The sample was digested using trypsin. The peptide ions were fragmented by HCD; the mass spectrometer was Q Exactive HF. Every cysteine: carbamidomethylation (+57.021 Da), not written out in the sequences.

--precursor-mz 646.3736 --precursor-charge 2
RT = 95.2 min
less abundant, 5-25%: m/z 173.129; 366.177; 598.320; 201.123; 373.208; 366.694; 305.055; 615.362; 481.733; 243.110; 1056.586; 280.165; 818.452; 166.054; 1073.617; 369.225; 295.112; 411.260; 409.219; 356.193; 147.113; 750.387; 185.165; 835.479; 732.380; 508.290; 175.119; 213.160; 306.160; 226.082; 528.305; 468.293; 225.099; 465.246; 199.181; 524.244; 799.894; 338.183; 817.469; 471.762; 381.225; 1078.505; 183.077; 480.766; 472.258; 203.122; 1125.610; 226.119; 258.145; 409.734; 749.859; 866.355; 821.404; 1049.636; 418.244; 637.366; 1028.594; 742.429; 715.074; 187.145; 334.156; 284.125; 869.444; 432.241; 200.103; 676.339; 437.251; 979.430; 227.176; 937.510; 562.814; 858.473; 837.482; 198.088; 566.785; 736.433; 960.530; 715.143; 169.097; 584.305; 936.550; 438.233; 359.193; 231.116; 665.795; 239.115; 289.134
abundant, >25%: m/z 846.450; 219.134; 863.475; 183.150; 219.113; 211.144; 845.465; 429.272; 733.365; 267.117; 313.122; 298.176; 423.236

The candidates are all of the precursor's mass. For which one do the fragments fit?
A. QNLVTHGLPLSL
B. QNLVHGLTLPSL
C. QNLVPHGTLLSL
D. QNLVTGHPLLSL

A = QNLVTHGLPLSL. Matched b and y ions: 14 for A, 10 for B, 9 for C and 11 for D.

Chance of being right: 99%
Identified fragments:
- internal LP-CO, 183.150
- internal LV-CO, 185.165
- y2-H2O, 201.123
- internal LP, 211.144
- internal LV, 213.160
- y2, 219.134
- b2-H2O, 225.099
- b2-NH3, 226.082
- internal TH, 239.115
- b2, 243.110
- internal PLS-H2O, 280.165
- internal PLS, 298.176
- b3-H2O, 338.183
- b3, 356.193
- b7-H2O++, 366.694
- internal THGL, 409.219
- y4-H2O, 411.260
- b8-H2O++, 423.236
- y4, 429.272
- b8++, 432.241
- b4-H2O, 437.251
- b4-NH3, 438.233
- b9-H2O++, 471.762
- b9-NH3++, 472.258
- b9++, 480.766
- b10-H2O++, 528.305
- prec-H2O++, 637.366
- b6-NH3, 676.339
- b7-H2O, 732.380
- b7-NH3, 733.365
- y7, 736.433
- b7, 750.387
- a8, 835.479
- y8, 837.482
- b8-H2O, 845.465
- b8-NH3, 846.450
- b8, 863.475
- y9, 936.550
- b9, 960.530
- y10, 1049.636
- b10-NH3, 1056.586
- b10, 1073.617